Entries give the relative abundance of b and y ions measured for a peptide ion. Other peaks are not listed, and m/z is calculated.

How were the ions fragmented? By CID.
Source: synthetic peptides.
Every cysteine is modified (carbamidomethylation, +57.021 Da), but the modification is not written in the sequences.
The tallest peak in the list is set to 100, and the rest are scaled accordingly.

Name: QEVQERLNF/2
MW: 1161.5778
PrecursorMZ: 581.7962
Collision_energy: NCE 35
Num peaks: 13
258.11 33 b2
280.13 33 y2
339.68 33 y5++
357.18 33 b3
403.71 33 y6++
453.25 22 y7++
485.24 11 b4
499.26 100 b8++
549.31 56 y4
678.36 56 y5
806.42 44 y6
883.46 22 b7
905.48 56 y7

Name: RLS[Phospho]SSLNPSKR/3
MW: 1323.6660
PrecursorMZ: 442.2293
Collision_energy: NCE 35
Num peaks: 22
175.12 7 y1
244.15 31 y4++
270.19 19 b2
301.17 21 y5++
303.21 4 y2
306.13 3 b5++
357.72 9 y6++
362.67 2 b6++
390.25 11 y3
401.23 3 y7++
419.69 7 b7++
437.19 1 b3
487.30 100 y4
524.22 2 b4
528.25 7 y9++
575.78 2 b10++
584.79 21 y10++
601.34 25 y5
611.25 18 b5
714.43 1 y6
724.34 9 b6
838.38 11 b7

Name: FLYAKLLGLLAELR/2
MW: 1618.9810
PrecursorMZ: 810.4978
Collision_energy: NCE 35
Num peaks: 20
417.25 4 y3
425.27 18 b7++
563.37 3 y10++
598.89 3 y11++
602.38 26 b11++
680.42 11 y12++
736.44 38 b6
771.47 100 y7
849.52 44 b7
884.56 81 y8
906.54 9 b8
997.64 76 y9
1019.63 12 b9
1125.74 29 y10
1132.71 12 b10
1196.77 14 y11
1203.75 6 b11
1332.79 8 b12
1359.84 7 y12
1445.88 3 b13

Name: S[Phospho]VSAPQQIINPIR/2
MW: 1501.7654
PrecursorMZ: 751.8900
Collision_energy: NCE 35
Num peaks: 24
267.07 9 b2
354.11 9 b3
385.26 43 y3
425.14 7 b4
491.30 1 y8++
499.30 72 y4
522.20 2 b5
539.82 73 y9++
575.34 40 y10++
612.38 35 y5
618.86 33 y11++
650.25 3 b6
668.39 1 y12++
725.47 21 y6
778.31 3 b7
853.53 9 y7
891.40 4 b8
981.58 2 y8
1004.48 8 b9
1078.64 100 y9
1118.52 13 b10
1149.67 10 y10
1236.71 3 y11
1328.66 4 b12

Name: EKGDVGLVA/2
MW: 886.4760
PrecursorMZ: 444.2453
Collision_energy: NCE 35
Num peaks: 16
189.12 32 y2
258.14 4 b2
302.21 4 y3
315.17 3 b3
350.19 7 b7++
359.23 15 y4
379.72 14 y8++
399.72 100 b8++
430.19 29 b4
458.30 2 y5
529.26 4 b5
586.28 1 b6
630.35 3 y7
699.37 50 b7
758.44 4 y8
798.44 15 b8

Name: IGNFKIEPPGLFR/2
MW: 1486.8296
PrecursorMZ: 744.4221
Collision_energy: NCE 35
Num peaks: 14
322.19 3 y2
492.29 1 y4
560.32 20 b5
589.35 6 y5
659.37 13 y11++
673.40 30 b6
686.40 100 y6
687.88 44 y12++
802.45 42 b7
815.44 41 y7
899.50 2 b8
928.53 32 y8
1166.66 2 b11
1313.73 2 b12

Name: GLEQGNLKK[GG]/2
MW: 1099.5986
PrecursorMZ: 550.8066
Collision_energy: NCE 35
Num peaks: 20
171.11 12 b2
261.16 13 y1
300.16 17 b3
308.69 5 y4++
337.20 2 y5++
389.25 41 y2
401.23 8 y6++
420.73 8 b8++
428.21 27 b4
465.75 79 y7++
485.24 30 b5
502.33 20 y3
522.30 96 y8++
599.28 12 b6
616.38 26 y4
673.40 100 y5
712.36 32 b7
801.46 53 y6
840.46 11 b8
930.50 15 y7

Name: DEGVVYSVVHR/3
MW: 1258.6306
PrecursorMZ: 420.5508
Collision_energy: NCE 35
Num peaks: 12
245.08 13 b2
299.18 1 y5++
302.10 2 b3
312.18 1 y2
380.71 8 y6++
401.17 5 b4
411.25 7 y3
430.24 19 y7++
479.78 5 y8++
508.29 100 y9++
510.31 1 y4
597.35 2 y5

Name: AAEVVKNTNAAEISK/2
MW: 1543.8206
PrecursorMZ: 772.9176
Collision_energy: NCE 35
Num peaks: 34
234.14 7 y2
272.12 15 b3
347.23 14 y3
371.19 31 b4
464.25 1 b9++
470.26 21 b5
476.27 10 y4
499.77 4 b10++
535.29 3 b11++
538.29 12 y10++
547.31 10 y5
587.82 15 y11++
598.36 3 b6
599.81 3 b12++
618.35 9 y6
637.36 27 y12++
656.35 2 b13++
699.86 4 b14++
701.88 20 y13++
712.40 12 b7
732.39 13 y7
737.40 6 y14++
813.45 5 b8
833.44 23 y8
927.49 7 b9
947.48 100 y9
998.53 6 b10
1069.56 7 b11
1075.57 73 y10
1174.64 37 y11
1198.61 18 b12
1273.71 4 y12
1311.69 16 b13
1398.72 4 b14

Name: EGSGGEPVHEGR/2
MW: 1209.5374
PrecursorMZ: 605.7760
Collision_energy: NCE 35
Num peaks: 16
232.14 4 y2
347.69 1 y6++
361.18 5 y3
469.23 3 y9++
498.24 8 y4
512.74 7 y10++
517.19 2 b6
541.25 6 y11++
597.31 100 y5
694.36 33 y6
713.31 2 b8
823.41 2 y7
850.37 3 b9
880.43 2 y8
937.45 1 y9
979.41 4 b10

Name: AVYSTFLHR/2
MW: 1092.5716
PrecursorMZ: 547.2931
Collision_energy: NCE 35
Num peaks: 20
171.11 7 b2
175.12 8 y1
286.67 2 y4++
312.18 18 y2
334.18 10 b3
337.19 5 y5++
380.71 9 y6++
421.21 4 b4
425.26 23 y3
460.24 1 b8++
462.24 100 y7++
511.77 8 y8++
522.26 3 b5
572.33 34 y4
669.32 3 b6
673.38 35 y5
760.41 55 y6
782.41 3 b7
919.47 13 b8
923.47 58 y7